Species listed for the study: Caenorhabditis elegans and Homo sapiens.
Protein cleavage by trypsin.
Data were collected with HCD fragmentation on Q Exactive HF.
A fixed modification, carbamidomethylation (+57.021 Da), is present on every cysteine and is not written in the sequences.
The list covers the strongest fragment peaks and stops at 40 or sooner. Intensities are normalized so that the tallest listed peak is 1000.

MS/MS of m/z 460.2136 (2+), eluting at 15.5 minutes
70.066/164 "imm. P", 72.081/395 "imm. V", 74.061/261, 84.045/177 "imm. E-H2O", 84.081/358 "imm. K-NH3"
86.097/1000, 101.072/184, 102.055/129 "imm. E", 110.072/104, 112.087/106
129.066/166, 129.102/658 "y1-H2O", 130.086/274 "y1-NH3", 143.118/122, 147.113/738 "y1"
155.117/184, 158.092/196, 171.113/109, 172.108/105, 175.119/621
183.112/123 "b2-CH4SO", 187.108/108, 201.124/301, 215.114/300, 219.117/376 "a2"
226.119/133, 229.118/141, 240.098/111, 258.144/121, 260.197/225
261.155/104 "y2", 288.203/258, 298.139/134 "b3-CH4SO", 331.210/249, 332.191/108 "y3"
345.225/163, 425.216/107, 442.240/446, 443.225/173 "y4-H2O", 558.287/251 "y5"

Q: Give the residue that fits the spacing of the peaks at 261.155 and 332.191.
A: Gap: 71.036 | Match: alanine (A) | Residue mass: 71.037

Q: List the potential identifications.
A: M[+15.9949]VDPEANK
Confidence: firm, 98%